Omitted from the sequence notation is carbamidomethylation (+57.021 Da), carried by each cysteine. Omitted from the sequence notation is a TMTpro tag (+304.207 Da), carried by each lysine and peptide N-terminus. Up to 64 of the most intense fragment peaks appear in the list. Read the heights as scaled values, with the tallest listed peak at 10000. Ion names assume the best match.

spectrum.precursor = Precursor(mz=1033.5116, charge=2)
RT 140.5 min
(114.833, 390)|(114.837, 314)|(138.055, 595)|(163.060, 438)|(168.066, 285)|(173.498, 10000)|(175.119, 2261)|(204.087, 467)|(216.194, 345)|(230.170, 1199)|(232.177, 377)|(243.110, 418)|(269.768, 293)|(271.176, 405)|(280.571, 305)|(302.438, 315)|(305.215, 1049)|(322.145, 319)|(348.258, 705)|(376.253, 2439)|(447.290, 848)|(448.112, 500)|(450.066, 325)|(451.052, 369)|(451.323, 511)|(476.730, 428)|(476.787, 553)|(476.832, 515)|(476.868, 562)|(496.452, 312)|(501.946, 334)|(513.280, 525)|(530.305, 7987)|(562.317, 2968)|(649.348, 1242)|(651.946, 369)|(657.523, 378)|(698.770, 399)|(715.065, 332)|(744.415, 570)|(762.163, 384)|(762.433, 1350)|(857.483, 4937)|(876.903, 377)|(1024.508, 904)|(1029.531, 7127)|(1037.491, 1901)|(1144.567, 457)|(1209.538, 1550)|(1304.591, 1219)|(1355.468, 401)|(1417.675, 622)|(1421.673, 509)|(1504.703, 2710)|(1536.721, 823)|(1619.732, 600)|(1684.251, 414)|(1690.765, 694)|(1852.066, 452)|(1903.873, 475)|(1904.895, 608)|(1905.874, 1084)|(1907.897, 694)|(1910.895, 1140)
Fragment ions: 175.119: y1 +R | 530.305: y4 +NQI | 857.483: y7 +LVD | 1029.531: y9 +GD | 1144.567: y10 +D | 1304.591: y11 +C | 1417.675: y12 +I | 1504.703: y13 +S | 1619.732: y14 +D | 1690.765: y15 +A | 376.253: b1 +A | 447.290: b2 +A | 562.317: b3 +D | 649.348: b4 +S | 762.433: b5 +I | 1037.491: b7 +CD | 1209.538: b9 +GD | 1536.721: b12 +LVD | 271.176: y2-17 | 513.280: y4-17 | 744.415: b5-18 | 348.258: a1 | 1024.508: prec-18^2+ | 243.110: internal-NQ | 448.112: internal-CDGD | 305.215: whole tag
Putative peptide: AADSICDGDLVDNQIR
Est. probability: 99%
Modified residues: only the fixed ones; Theoretical neutral mass: 2065.0071 Da; Matched intensity: 63%; Cleavages seen: 10 of 15; Stretches of unproven order: G8-D9, L10-D12, N13-I15

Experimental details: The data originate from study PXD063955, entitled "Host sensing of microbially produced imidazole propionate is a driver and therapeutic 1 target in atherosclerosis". Taxon: Mus musculus. Cells lysed in 2% SDS/TCEP buffer with protease and phosphatase inhibitors, boiled, clarified; protein digested and analysed by LC-MS/MS on an Orbitrap Fusion, likely isobaric-labelled multiplexes with peptide fractions. Digestion enzyme: trypsin. Instrument used: Orbitrap Fusion. Fragmentation used: HCD.